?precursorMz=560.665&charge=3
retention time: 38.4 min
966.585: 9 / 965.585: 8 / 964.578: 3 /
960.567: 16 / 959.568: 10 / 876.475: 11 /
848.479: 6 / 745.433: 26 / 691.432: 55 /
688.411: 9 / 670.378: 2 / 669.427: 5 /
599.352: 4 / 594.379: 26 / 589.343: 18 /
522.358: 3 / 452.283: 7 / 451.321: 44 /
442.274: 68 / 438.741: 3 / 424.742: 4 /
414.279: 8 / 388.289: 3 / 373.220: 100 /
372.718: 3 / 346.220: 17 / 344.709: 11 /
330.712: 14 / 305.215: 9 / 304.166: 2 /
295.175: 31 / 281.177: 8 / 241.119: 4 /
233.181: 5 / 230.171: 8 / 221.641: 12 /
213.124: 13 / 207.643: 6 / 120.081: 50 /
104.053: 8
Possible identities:
1. [TMTpro]-HFVGMLPE[Methyl]K[TMTpro], very likely
Mods: a TMTpro tag on the N-terminus, methylation on E8 and a TMTpro tag on K9
Elemental formula: C66[13C]14H128N14[15N]4O18S
Monoisotopic mass: 1678.9726 Da
Share of listed intensity explained: 82%
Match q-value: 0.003
From protein: Destrin (DSTN, P60981)
Location: 70-78
Precursor neutral mass: 1678.973 Da
Peaks accounted for:
966.585: 9 [n/a] / 965.585: 8 [n/a] / 964.578: 3 [n/a] /
960.567: 16 [n/a] / 959.568: 10 [n/a] / 876.475: 11 [b5] /
848.479: 6 [a5] / 745.433: 26 [b4] / 691.432: 55 [y3] /
688.411: 9 [b3] / 670.378: 2 [n/a] / 669.427: 5 [n/a] /
599.352: 4 [n/a] / 594.379: 26 [y2] / 589.343: 18 [b2] /
522.358: 3 [n/a] / 452.283: 7 [n/a] / 451.321: 44 [y1] /
442.274: 68 [b1] / 438.741: 3 [b5++] / 424.742: 4 [n/a] /
414.279: 8 [a1] / 388.289: 3 [n/a] / 373.220: 100 [b4++] /
372.718: 3 [n/a] / 346.220: 17 [y3++] / 344.709: 11 [b3++] /
330.712: 14 [n/a] / 305.215: 9 [tag ion] / 304.166: 2 [internal FVG] /
295.175: 31 [b2++] / 281.177: 8 [n/a] / 241.119: 4 [internal PE[Methyl]] /
233.181: 5 [n/a] / 230.171: 8 [n/a] / 221.641: 12 [b1++] /
213.124: 13 [internal PE[Methyl]-CO] / 207.643: 6 [n/a] / 120.081: 50 [imm. F] /
104.053: 8 [imm. M]

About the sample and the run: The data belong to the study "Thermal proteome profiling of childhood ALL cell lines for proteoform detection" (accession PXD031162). Organism(s): Homo sapiens. Recorded for this sample: material: cells; health: childhood B cell precursor acute lymphoblastic leukemia; extract: soluble protein after heat treatment; fraction: 56. The protease used was trypsin. Instrument: Q Exactive HF, HCD.